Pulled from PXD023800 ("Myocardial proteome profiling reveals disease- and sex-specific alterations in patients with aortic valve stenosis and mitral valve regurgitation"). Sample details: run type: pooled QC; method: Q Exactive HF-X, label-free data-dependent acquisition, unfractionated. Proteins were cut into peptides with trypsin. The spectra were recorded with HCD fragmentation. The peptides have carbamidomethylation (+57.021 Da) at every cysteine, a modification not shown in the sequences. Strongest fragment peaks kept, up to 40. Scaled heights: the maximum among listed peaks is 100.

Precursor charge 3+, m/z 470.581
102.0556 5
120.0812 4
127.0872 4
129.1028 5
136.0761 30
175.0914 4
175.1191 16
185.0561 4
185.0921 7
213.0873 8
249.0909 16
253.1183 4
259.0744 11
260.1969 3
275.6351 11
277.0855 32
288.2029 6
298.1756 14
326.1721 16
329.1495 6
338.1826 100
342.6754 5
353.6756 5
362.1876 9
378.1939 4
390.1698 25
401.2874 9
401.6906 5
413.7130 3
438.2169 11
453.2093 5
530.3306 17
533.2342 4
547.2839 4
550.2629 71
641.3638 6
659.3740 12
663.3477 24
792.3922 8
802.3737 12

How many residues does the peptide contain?
Residue count: 11.

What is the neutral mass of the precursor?
1408.721 Da, calculated as (m/z − 1.00728) × 3.

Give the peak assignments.
136.0761 -> imm. Y; 530.3306 -> y4; 175.1191 -> y1; 659.3740 -> y5; 401.2874 -> y3; 288.2029 -> y2; 641.3638 -> y5-H2O; 129.1028 -> b2++; 102.0556 -> imm. E

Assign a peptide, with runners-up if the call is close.
KKDESYEELLR
Certainty: 99%
Probable co-eluting peptide: M(ox)ELPDYR, 2+, precursor 470.22. Ions: 277.0855 -> b2; 338.1826 -> y2; 390.1698 -> b3; 453.2093 -> y3; 550.2629 -> y4; 663.3477 -> y5; 792.3922 -> y6